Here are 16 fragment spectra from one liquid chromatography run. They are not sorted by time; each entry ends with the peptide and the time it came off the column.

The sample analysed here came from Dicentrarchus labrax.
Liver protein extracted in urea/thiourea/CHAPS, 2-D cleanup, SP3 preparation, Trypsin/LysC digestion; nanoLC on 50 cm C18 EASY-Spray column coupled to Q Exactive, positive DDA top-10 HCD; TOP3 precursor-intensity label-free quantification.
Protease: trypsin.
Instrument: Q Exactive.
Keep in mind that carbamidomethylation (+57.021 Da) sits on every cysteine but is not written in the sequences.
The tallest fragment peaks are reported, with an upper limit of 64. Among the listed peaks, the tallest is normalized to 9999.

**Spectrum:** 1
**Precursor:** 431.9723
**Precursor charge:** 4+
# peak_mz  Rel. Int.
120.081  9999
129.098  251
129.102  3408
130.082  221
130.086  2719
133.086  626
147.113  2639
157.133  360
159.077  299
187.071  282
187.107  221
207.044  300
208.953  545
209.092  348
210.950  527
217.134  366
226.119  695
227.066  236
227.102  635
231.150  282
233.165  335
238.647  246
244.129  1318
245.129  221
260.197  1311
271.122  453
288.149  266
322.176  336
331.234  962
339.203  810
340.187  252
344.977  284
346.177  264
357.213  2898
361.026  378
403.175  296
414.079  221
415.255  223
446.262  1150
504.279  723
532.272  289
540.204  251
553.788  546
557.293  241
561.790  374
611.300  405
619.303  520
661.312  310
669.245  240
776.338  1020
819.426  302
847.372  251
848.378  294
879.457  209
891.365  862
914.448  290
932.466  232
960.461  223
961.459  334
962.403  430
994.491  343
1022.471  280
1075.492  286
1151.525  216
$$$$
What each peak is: 120.081 (Imm-F), 129.102 (y(1)-H2O), 130.086 (y(1)-NH3), 147.113 (y(1)), 159.077 (internal DA-CO), 187.071 (internal DA), 217.134 (internal PF-CO), 226.119 (b(2)-H2O), 227.102 (b(2)-NH3), 244.129 (b(2)), 245.129 (internal PF), 260.197 (y(2)), 288.149 (internal MR), 331.234 (y(3)), 339.203 (b(3)-H2O), 340.187 (b(3)-NH3), 357.213 (b(3)), 403.175 (internal DMR), 446.262 (y(4)), 504.279 (b(4)), 532.272 (internal MRPF), 553.788 (y(9)^2+), 557.293 (y(5)-H2O), 611.300 (y(10)^2+), 619.303 (b(5)), 819.426 (y(7))
Proposed sequence: KDLFDMRPFEDALK (confidence 0.99)
Eluted at 106.6 min

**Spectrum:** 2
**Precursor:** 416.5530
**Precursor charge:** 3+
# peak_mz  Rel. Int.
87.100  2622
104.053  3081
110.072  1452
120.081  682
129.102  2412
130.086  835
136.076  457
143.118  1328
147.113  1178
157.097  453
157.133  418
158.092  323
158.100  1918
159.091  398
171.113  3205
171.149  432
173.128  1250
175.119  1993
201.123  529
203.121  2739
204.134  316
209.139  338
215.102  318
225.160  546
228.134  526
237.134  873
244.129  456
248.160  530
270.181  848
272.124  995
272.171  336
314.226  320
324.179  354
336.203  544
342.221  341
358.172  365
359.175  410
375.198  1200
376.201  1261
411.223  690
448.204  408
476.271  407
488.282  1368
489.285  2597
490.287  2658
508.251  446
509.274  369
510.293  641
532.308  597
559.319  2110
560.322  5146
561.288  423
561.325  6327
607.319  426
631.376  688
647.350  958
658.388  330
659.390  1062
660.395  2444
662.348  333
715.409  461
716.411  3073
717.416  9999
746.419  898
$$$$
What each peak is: 104.053 (Imm-M), 110.072 (Imm-H), 129.102 (y(1)-H2O), 130.086 (y(1)-NH3), 136.076 (Imm-Y), 147.113 (y(1)), 203.121 (a(2)), 248.160 (y(2)), 324.179 (y(5)^2+), 411.223 (y(3)), 509.274 (y(9)^2+), 510.293 (y(4)), 647.350 (y(5)), 746.419 (y(6))
Proposed sequence: MVDGVVHVYTK (confidence 0.99)
Eluted at 39.6 min

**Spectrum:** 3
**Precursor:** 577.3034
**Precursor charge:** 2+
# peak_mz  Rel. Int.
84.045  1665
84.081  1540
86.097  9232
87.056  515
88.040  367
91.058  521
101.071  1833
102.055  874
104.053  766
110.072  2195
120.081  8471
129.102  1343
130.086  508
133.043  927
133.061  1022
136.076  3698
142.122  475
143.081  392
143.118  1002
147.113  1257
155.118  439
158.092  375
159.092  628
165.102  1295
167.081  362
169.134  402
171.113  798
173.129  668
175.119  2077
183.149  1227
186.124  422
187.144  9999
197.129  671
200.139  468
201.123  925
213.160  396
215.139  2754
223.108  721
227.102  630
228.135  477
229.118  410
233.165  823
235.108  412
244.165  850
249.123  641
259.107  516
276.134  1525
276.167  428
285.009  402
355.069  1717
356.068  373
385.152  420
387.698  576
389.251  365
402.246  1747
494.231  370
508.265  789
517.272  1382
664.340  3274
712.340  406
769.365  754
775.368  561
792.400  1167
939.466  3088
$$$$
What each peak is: 84.045 (Imm-Q-NH3), 86.097 (Imm-L/I), 88.040 (Imm-D), 101.071 (Imm-Q), 120.081 (Imm-F), 158.092 (y(1)-NH3), 175.119 (y(1)), 187.144 (a(2)), 197.129 (b(2)-H2O), 200.139 (internal VQ-CO), 215.139 (b(2)), 228.135 (internal VQ), 276.134 (internal FQ), 387.698 (y(6)-H2O^2+), 402.246 (y(3)), 517.272 (y(4)), 664.340 (y(5)), 775.368 (y(6)-NH3), 792.400 (y(6)), 939.466 (y(7))
Proposed sequence: TIFQFDVQR (confidence 0.99)
Eluted at 89.8 min

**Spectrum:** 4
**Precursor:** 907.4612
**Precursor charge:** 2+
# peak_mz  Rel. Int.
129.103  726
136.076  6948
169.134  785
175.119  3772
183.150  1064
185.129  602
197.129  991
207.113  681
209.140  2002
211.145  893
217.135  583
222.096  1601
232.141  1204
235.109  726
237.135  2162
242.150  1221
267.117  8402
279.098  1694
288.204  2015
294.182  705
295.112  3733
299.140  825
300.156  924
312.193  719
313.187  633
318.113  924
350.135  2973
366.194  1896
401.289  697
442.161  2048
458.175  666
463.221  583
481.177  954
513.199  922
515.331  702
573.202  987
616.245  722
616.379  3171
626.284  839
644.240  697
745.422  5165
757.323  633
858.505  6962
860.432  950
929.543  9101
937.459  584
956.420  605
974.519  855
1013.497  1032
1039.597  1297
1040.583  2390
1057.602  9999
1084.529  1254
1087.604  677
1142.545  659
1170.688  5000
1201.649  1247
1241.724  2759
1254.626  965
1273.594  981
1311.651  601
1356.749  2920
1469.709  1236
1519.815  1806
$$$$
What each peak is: 136.076 (Imm-Y), 175.119 (y(1)), 185.129 (internal AL), 242.150 (internal LQ), 267.117 (a(2)), 279.098 (internal YD), 288.204 (y(2)), 295.112 (b(2)), 300.156 (internal DAL), 313.187 (internal ALQ), 350.135 (internal YDA), 401.289 (y(3)), 442.161 (internal YYD), 458.175 (b(3)), 463.221 (internal YDAL), 513.199 (internal YYDA), 515.331 (y(4)), 573.202 (b(4)), 616.245 (a(5)), 616.379 (y(5)), 644.240 (b(5)), 745.422 (y(6)), 757.323 (b(6)), 858.505 (y(7)), 929.543 (y(8)), 956.420 (b(8)), 1039.597 (y(9)-H2O), 1040.583 (y(9)-NH3), 1057.602 (y(9)), 1170.688 (y(10)), 1241.724 (y(11)), 1356.749 (y(12)), 1519.815 (y(13))
Proposed sequence: MYYDALQAIETNLIR (confidence 0.99)
Eluted at 144.3 min

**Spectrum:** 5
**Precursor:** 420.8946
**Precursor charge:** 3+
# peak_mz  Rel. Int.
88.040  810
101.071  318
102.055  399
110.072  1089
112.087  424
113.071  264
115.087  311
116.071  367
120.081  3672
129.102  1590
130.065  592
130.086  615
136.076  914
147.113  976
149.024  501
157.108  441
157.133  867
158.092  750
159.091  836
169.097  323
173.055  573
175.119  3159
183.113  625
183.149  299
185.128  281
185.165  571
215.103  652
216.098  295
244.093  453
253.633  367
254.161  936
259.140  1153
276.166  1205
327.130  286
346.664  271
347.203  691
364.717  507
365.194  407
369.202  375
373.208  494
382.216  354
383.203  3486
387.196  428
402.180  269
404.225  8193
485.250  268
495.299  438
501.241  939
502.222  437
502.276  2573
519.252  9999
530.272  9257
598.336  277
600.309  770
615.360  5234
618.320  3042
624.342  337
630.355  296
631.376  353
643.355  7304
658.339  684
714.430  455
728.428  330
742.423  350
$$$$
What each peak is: 88.040 (Imm-D), 102.055 (Imm-E), 112.087 (Imm-R-NH3), 120.081 (Imm-F), 157.108 (y(1)-H2O), 158.092 (y(1)-NH3), 173.055 (internal DG), 175.119 (y(1)), 215.103 (internal VD), 244.093 (internal DGA), 254.161 (b(2)), 259.140 (y(2)-NH3), 276.166 (y(2)), 347.203 (y(3)), 365.194 (b(3)-H2O), 383.203 (b(3)), 387.196 (y(4)-NH3), 404.225 (y(4)), 501.241 (y(5)-H2O), 502.222 (y(5)-NH3), 502.276 (a(4)), 519.252 (y(5)), 530.272 (b(4)), 600.309 (y(6)-H2O), 615.360 (a(5)), 618.320 (y(6)), 643.355 (b(5)), 714.430 (a(6)), 742.423 (b(6))
Proposed sequence: RPEFIVDGATR (confidence 0.99)
Eluted at 39.6 min

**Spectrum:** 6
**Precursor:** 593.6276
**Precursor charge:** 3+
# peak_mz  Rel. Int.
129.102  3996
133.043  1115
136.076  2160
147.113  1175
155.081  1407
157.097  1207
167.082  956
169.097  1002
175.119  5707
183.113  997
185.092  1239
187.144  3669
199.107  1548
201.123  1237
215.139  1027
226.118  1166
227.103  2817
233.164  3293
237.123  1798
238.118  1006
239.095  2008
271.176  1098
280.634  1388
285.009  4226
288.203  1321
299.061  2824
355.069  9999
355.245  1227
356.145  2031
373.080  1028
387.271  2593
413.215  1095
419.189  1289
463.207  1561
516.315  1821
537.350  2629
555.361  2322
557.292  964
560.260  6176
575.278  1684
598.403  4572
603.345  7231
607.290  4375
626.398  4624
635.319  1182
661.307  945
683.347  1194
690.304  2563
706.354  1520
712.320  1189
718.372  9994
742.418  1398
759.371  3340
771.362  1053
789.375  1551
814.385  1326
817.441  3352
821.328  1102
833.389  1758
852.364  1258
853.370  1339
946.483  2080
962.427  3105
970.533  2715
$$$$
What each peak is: 175.119 (y(1)), 271.176 (y(2)-NH3), 288.203 (y(2)), 356.145 (internal EPE), 387.271 (y(3)), 516.315 (y(4)), 603.345 (y(5)), 607.290 (b(5)), 718.372 (y(6)), 817.441 (y(7)), 833.389 (b(7)), 946.483 (y(8)), 962.427 (b(8))
Proposed sequence: KFAMEPEEVDSEVLR (confidence 0.99)
Eluted at 77.6 min

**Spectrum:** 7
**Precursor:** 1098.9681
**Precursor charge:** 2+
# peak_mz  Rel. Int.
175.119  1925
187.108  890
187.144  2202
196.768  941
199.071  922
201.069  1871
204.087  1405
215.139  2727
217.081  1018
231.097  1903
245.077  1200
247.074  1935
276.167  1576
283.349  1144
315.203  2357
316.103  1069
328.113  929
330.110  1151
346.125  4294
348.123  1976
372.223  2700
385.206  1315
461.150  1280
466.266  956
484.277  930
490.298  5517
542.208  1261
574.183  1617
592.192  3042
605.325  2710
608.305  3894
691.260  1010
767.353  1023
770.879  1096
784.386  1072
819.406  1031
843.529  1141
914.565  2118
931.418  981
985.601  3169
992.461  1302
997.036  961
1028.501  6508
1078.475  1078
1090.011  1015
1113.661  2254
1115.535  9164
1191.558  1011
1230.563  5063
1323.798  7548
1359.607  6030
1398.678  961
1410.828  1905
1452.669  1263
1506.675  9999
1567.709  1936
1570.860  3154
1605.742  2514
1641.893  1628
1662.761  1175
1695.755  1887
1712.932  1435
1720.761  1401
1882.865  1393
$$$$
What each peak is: 175.119 (y(1)), 187.144 (internal TL-CO), 199.071 (internal DT-H2O), 215.139 (internal TL), 217.081 (internal DT), 231.097 (internal TE), 245.077 (internal ED), 247.074 (b(2)), 276.167 (y(2)), 328.113 (internal DTE-H2O), 330.110 (b(3)-H2O), 346.125 (internal DTE), 348.123 (b(3)), 372.223 (y(3)-NH3), 461.150 (internal DTED), 490.298 (y(4)), 574.183 (b(5)-H2O), 592.192 (b(5)), 605.325 (y(5)), 691.260 (b(6)), 1028.501 (y(8)), 1115.535 (y(9)), 1230.563 (y(10)), 1359.607 (y(11)), 1506.675 (y(12)), 1605.742 (y(13)), 1720.761 (y(14))
Proposed sequence: MDTEDVFEDSPYYDTLTR (confidence 0.99)
Eluted at 123.8 min

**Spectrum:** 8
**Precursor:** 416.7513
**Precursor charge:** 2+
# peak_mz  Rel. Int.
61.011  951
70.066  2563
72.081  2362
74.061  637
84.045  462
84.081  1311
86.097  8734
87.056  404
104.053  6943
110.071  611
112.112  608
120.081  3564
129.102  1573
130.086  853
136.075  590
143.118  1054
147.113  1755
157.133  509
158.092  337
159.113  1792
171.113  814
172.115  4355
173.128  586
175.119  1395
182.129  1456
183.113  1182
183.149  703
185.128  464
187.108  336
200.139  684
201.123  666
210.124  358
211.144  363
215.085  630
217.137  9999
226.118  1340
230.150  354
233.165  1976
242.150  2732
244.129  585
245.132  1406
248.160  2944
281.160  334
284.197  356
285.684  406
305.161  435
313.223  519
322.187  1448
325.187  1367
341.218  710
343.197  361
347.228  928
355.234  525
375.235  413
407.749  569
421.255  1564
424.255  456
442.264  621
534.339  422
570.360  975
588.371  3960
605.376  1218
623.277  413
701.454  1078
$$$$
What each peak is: 72.081 (Imm-V), 74.061 (Imm-T), 84.081 (Imm-K-NH3), 86.097 (Imm-L/I), 104.053 (Imm-M), 129.102 (y(1)-H2O), 130.086 (y(1)-NH3), 143.118 (internal LG-CO), 147.113 (y(1)), 157.133 (internal LA-CO), 171.113 (internal LG), 185.128 (internal LA), 201.123 (y(4)-NH3^2+), 217.137 (a(2)), 230.150 (y(2)-H2O), 242.150 (internal GLA), 245.132 (b(2)), 248.160 (y(2)), 284.197 (internal LGL), 285.684 (y(6)-H2O^2+), 341.218 (internal GLAV), 347.228 (y(3)), 355.234 (internal LGLA), 407.749 (prec-H2O^2+), 570.360 (y(6)-H2O), 588.371 (y(6)), 701.454 (y(7))
Proposed sequence: MLGLAVTK (confidence 0.99)
Eluted at 58.1 min

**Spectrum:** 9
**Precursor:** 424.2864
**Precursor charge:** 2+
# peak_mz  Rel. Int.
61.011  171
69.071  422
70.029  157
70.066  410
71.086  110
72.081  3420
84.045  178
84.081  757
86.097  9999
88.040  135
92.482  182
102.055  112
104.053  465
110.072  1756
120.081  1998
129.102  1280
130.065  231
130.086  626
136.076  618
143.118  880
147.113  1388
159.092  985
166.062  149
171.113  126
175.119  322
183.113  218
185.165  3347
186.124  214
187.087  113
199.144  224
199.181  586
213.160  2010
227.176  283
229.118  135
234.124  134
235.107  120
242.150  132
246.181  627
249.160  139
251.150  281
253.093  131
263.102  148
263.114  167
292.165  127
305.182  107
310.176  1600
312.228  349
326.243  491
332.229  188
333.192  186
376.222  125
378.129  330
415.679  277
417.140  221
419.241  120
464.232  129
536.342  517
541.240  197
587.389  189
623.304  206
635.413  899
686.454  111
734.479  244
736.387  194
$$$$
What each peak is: 72.081 (Imm-V), 84.081 (Imm-K-NH3), 86.097 (Imm-L/I), 129.102 (y(1)-H2O), 130.086 (y(1)-NH3), 136.076 (Imm-Y), 147.113 (y(1)), 185.165 (a(2)), 199.144 (internal VV), 199.181 (internal LL-CO), 213.160 (b(2)), 227.176 (internal LL), 292.165 (y(2)-H2O), 310.176 (y(2)), 312.228 (b(3)), 326.243 (internal VLL), 536.342 (y(4)), 635.413 (y(5)), 734.479 (y(6))
Proposed sequence: IVVLLYK (confidence 0.95)
Eluted at 76.0 min

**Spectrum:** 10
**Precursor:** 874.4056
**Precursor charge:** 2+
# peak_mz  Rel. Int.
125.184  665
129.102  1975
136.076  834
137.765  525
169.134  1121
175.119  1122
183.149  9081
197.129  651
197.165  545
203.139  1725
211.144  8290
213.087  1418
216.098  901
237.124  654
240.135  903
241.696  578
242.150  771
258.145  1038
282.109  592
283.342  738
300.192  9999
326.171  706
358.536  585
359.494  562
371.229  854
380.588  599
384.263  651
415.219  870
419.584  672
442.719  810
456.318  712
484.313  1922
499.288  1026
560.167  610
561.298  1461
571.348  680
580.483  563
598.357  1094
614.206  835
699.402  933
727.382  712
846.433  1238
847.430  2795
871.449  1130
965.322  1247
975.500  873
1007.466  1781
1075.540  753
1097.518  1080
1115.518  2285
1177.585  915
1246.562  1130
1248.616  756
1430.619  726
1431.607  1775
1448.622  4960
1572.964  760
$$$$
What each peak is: 203.139 (y(2)), 240.135 (b(2)-H2O), 258.145 (b(2)), 300.192 (y(3)), 326.171 (internal DPL), 371.229 (b(3)), 415.219 (y(4)), 456.318 (a(4)), 484.313 (b(4)), 571.348 (b(5)), 699.402 (b(6)), 871.449 (b(8)), 1097.518 (b(10)-H2O), 1115.518 (b(10)), 1246.562 (b(11)), 1430.619 (b(13)-H2O), 1431.607 (b(13)-NH3), 1448.622 (b(13))
Proposed sequence: KELLSQGDEDMSDPLA (confidence 0.99)
Eluted at 86.0 min

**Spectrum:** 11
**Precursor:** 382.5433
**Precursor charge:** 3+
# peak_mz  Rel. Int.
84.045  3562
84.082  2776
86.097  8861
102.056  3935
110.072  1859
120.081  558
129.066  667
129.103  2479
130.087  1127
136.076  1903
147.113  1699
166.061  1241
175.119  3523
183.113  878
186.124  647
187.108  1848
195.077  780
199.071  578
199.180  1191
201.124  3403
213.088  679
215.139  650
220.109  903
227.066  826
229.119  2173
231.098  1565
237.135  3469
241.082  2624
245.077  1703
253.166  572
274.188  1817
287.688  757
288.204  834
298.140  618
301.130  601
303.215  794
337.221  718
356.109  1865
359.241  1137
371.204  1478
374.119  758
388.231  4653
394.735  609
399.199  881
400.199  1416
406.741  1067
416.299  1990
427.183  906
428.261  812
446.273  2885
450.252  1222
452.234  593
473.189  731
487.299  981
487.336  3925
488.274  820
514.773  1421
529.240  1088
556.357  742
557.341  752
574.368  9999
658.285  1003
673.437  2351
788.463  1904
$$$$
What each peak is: 84.045 (Imm-E-H2O), 84.082 (Imm-K-NH3), 86.097 (Imm-L/I), 102.056 (Imm-E), 129.103 (y(1)-H2O), 130.087 (y(1)-NH3), 147.113 (y(1)), 187.108 (internal VS), 201.124 (a(2)), 227.066 (internal ED-H2O), 229.119 (b(2)), 245.077 (internal ED), 287.688 (y(5)^2+), 303.215 (y(2)), 337.221 (y(6)^2+), 356.109 (internal EED-H2O), 374.119 (internal EED), 394.735 (y(7)^2+), 416.299 (y(3)), 428.261 (internal SALR), 450.252 (y(8)-H2O^2+), 473.189 (b(4)), 487.336 (y(4)), 514.773 (y(9)-H2O^2+), 556.357 (y(5)-H2O), 557.341 (y(5)-NH3), 574.368 (y(5)), 673.437 (y(6)), 788.463 (y(7))
Proposed sequence: VEEDVSALRK (confidence 0.99)
Eluted at 24.4 min

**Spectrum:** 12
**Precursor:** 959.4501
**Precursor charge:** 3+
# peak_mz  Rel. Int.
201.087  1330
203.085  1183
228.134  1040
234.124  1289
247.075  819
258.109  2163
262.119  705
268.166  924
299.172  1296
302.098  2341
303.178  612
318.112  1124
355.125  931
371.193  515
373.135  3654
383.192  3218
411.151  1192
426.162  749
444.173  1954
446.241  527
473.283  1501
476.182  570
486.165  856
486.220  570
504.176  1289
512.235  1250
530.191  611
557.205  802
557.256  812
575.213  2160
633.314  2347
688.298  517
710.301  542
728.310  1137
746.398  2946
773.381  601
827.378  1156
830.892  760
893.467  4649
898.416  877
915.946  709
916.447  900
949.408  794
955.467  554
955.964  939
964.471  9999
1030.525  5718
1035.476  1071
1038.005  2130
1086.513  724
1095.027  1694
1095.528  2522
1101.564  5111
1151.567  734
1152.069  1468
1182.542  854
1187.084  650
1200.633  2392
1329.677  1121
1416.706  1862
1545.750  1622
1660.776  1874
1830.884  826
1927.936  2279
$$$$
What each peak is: 201.087 (internal EA), 203.085 (b(2)), 228.134 (internal IN), 234.124 (internal NF-CO), 247.075 (internal MD), 258.109 (internal GEA), 262.119 (internal NF), 268.166 (internal PGL), 299.172 (internal AIN), 302.098 (internal DGE), 303.178 (y(2)), 318.112 (b(3)), 371.193 (internal GEAI), 373.135 (internal DGEA), 383.192 (internal PGLD), 446.241 (internal AINF), 473.283 (y(4)), 476.182 (a(5)), 486.165 (b(5)-H2O), 504.176 (b(5)), 512.235 (internal PGLDE), 557.205 (b(6)-H2O), 575.213 (b(6)), 633.314 (y(5)), 688.298 (b(7)), 746.398 (y(6)), 773.381 (y(13)^2+), 830.892 (y(14)^2+), 893.467 (y(7)), 915.946 (y(16)^2+), 916.447 (y(16)^2+ isotope), 949.408 (b(9)), 955.467 (y(17)-H2O^2+), 955.964 (y(17)-NH3^2+), 964.471 (y(17)^2+), 1030.525 (y(8)), 1038.005 (y(18)^2+), 1086.513 (y(19)-NH3^2+), 1095.027 (y(19)^2+), 1095.528 (y(19)^2+ isotope), 1101.564 (y(9)), 1151.567 (y(20)^2+), 1152.069 (y(20)^2+ isotope), 1187.084 (y(21)^2+), 1200.633 (y(10)), 1329.677 (y(11)), 1416.706 (y(12)), 1545.750 (y(13)), 1660.776 (y(14)), 1830.884 (y(16)), 1927.936 (y(17))
Proposed sequence: AMDGEAINFPGLDESEVAHFLCGLQR (confidence 0.99)
Eluted at 145.0 min

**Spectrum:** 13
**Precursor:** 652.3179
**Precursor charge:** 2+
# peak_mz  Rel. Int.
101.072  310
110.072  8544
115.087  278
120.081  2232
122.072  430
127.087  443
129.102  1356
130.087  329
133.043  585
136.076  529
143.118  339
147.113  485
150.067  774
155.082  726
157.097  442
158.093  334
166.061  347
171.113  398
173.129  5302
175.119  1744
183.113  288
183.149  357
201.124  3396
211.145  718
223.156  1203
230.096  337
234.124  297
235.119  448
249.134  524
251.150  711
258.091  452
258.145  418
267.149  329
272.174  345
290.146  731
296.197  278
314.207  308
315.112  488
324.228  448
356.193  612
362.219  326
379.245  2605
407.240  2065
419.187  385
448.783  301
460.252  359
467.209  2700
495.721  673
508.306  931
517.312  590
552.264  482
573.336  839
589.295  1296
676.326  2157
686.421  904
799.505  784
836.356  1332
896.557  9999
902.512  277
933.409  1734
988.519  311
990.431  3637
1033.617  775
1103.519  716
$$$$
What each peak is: 133.043 (Imm-C(cam)), 158.093 (y(1)-NH3), 173.129 (a(2)), 175.119 (y(1)), 183.113 (b(2)-H2O), 201.124 (b(2)), 258.145 (internal SGI), 290.146 (y(2)), 296.197 (b(3)-H2O), 314.207 (b(3)), 315.112 (internal GPC), 419.187 (y(3)), 467.209 (y(8)^2+), 495.721 (y(9)^2+), 552.264 (y(10)^2+), 589.295 (y(5)), 676.326 (y(6)), 836.356 (y(7)), 933.409 (y(8)), 990.431 (y(9)), 1103.519 (y(10))
Proposed sequence: SLLGPCSGIEDR (confidence 0.99)
Eluted at 63.1 min

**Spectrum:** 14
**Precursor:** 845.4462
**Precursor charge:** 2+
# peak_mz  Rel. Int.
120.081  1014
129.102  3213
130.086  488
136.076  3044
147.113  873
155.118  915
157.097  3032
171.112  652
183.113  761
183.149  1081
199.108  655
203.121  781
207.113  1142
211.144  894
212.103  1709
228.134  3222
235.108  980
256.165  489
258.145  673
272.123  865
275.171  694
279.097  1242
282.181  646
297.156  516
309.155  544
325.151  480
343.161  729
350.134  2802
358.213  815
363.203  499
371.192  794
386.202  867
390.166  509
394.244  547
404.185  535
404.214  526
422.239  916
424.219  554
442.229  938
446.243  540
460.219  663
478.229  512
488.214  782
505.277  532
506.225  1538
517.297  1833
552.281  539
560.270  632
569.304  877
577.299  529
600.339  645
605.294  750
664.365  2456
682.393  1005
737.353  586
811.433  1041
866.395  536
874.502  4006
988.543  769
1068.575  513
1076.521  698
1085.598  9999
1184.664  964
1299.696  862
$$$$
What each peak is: 120.081 (Imm-F), 129.102 (a(2)), 130.086 (y(1)-NH3), 136.076 (Imm-Y), 147.113 (y(1)), 157.097 (b(2)), 171.112 (internal VA), 183.149 (internal PI-CO), 207.113 (internal AY-CO), 211.144 (internal PI), 212.103 (internal PN), 228.134 (b(3)), 235.108 (internal AY), 258.145 (y(2)-NH3), 275.171 (y(2)), 279.097 (internal YD), 309.155 (internal PNP), 350.134 (internal AYD), 358.213 (internal PIF), 371.192 (internal LEQ), 386.202 (y(3)-H2O), 404.214 (y(3)), 422.239 (internal PNPI), 478.229 (a(5)), 488.214 (b(5)-H2O), 506.225 (b(5)), 517.297 (y(4)), 569.304 (internal PNPIF), 577.299 (a(6)), 600.339 (internal PIFLE), 605.294 (b(6)), 664.365 (y(5)), 682.393 (internal PNPIFL), 874.502 (y(7)), 988.543 (y(8)), 1068.575 (y(9)-NH3), 1085.598 (y(9)), 1184.664 (y(10)), 1299.696 (y(11))
Proposed sequence: GVAYDVPNPIFLEQK (confidence 0.99)
Eluted at 111.1 min

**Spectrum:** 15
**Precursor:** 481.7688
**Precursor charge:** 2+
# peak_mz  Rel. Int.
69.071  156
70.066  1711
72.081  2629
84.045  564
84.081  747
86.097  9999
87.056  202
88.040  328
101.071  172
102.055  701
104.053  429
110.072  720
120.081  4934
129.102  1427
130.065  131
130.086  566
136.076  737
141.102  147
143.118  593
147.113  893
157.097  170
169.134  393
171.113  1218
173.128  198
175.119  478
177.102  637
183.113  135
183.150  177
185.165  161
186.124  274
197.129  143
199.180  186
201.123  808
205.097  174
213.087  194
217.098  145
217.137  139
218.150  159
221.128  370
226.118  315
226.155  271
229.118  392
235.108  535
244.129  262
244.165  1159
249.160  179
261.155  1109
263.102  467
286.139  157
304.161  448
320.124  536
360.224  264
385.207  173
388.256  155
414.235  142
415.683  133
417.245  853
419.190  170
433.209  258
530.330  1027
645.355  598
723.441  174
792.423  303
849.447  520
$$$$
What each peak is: 72.081 (Imm-V), 84.081 (Imm-K-NH3), 86.097 (Imm-L/I), 87.056 (Imm-N), 88.040 (Imm-D), 120.081 (Imm-F), 129.102 (y(1)-H2O), 130.086 (y(1)-NH3), 143.118 (a(2)), 147.113 (y(1)), 157.097 (internal GV), 171.113 (b(2)), 177.102 (internal GF-CO), 201.123 (internal DL-CO), 205.097 (internal GF), 229.118 (internal DL), 235.108 (internal FD-CO), 244.129 (y(2)-NH3), 261.155 (y(2)), 263.102 (internal FD), 286.139 (internal DLG), 320.124 (internal GFD), 360.224 (y(3)), 385.207 (internal DLGV), 417.245 (y(4)), 433.209 (b(4)), 530.330 (y(5)), 645.355 (y(6)), 792.423 (y(7)), 849.447 (y(8))
Proposed sequence: LGFDLGVNK (confidence 0.99)
Eluted at 79.3 min

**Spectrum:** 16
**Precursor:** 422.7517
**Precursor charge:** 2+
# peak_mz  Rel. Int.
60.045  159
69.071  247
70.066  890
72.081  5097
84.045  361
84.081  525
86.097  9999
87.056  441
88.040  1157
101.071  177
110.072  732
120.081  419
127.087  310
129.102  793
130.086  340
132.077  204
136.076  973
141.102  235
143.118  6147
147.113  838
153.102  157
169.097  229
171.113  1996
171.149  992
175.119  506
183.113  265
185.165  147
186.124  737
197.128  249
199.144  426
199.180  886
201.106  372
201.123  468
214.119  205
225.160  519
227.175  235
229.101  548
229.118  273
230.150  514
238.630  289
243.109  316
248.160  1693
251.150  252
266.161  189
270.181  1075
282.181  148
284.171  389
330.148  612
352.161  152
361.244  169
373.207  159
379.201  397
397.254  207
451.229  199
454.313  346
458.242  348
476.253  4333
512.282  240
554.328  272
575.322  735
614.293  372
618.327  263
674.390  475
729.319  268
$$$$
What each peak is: 70.066 (Imm-P), 72.081 (Imm-V), 84.081 (Imm-K-NH3), 86.097 (Imm-L/I), 129.102 (y(1)-H2O), 130.086 (y(1)-NH3), 143.118 (a(2)), 147.113 (y(1)), 153.102 (b(2)-H2O), 171.113 (b(2)), 171.149 (internal VV-CO), 197.128 (internal VP), 199.144 (internal VV), 201.106 (internal PM-CO), 229.101 (internal PM), 230.150 (y(2)-H2O), 238.630 (y(4)^2+), 248.160 (y(2)), 270.181 (b(3)), 330.148 (internal PMT), 379.201 (y(3)), 458.242 (y(4)-H2O), 476.253 (y(4)), 575.322 (y(5)), 674.390 (y(6))
Proposed sequence: GLVVPMTK (confidence 0.99)
Eluted at 50.5 min